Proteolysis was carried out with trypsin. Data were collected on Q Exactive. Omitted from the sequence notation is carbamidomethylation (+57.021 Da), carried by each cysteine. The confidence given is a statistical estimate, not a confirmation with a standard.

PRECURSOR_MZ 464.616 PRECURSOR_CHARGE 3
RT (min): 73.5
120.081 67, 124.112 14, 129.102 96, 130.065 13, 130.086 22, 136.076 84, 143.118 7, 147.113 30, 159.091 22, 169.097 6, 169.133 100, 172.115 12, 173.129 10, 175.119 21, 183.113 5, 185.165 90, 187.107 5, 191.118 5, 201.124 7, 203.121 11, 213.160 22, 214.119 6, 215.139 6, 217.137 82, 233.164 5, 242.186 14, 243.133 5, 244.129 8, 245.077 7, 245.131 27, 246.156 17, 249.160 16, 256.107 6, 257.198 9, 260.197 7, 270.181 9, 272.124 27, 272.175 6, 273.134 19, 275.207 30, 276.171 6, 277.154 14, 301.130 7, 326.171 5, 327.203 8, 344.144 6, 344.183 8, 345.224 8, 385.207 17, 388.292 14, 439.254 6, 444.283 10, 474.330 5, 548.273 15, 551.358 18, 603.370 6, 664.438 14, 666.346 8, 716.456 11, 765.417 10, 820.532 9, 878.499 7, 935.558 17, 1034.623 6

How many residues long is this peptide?
Number of residues: 12.

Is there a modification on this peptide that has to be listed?
No modification to report.

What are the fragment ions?
129.102 = y1-H2O, 130.086 = y1-NH3, 136.076 = imm(Y), 147.113 = y1, 217.137 = a2, 245.131 = b2, 257.198 = y2-H2O, 270.181 = internal GVL, 272.124 = internal VDG, 275.207 = y2, 385.207 = internal LVDG, 388.292 = y3, 551.358 = y4, 664.438 = y5, 820.532 = y7, 935.558 = y8, 1034.623 = y9

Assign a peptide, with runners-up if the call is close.
  LMLVDGVLYIKK (0.99)

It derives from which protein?
Signal peptidase I (TDE_2219, Q73KJ9), residues 269 to 280.

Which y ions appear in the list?
y1, y2, y3, y4, y5, y7, y8 and y9.

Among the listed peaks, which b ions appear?
b2.